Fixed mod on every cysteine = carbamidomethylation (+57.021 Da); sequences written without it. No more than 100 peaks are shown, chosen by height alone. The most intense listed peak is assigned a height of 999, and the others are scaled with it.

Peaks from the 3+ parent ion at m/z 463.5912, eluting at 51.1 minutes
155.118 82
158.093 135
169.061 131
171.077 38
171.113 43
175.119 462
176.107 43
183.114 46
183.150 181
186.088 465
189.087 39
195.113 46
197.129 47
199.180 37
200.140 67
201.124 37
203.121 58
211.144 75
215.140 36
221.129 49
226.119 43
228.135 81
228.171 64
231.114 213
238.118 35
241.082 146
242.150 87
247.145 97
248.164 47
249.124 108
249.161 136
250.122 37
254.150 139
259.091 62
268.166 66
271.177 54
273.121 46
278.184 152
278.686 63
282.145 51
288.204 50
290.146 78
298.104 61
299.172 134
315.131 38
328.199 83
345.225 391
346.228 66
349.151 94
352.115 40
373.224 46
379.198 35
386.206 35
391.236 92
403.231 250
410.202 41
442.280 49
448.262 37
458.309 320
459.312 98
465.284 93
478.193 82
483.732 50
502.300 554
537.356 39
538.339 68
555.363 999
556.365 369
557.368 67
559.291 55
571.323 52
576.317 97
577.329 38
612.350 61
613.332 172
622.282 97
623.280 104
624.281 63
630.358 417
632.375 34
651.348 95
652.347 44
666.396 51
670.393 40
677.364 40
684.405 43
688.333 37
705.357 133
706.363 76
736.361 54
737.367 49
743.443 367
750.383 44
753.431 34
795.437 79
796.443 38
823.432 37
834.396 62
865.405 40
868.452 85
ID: KVYGQEEPLGLR
How sure: 0.99
Mods: none; Precursor error: +4.2 ppm; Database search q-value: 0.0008; Neutral mass: 1387.752 Da
Assignments: 555.363 y(5)+, 175.119 y(1)+, 345.225 y(3)+, 556.365 y(5)+ isotope, 458.309 y(4)+, 278.184 y(5)++, 158.093 y(1)-NH3+, 705.357 b(6)+, 459.312 y(4)+ isotope, 576.317 b(5)+, 349.151 YGQ internal, 391.236 b(3)+, 328.199 y(3)-NH3+, 478.193 YGQE internal, 795.437 y(7)-H2O+, 706.363 b(6)+ isotope, 211.144 b(2)-NH3+, 538.339 y(5)-NH3+, 557.368 y(5)+ 2nd isotope, 346.228 y(3)+ isotope, 268.166 PLG internal, 228.171 b(2)+, 278.686 y(5)++ isotope, 834.396 b(7)+, 559.291 b(5)-NH3+, 271.177 y(2)-NH3+, 666.396 y(6)-H2O+, 288.204 y(2)+, 373.224 b(3)-H2O+, 684.405 y(6)+, 677.364 a(6)+, 796.443 y(7)-H2O+ isotope, 315.131 GQE internal, 688.333 b(6)-NH3+

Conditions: Protein digestion was performed with trypsin. Tandem mass spectra were obtained on Q Exactive.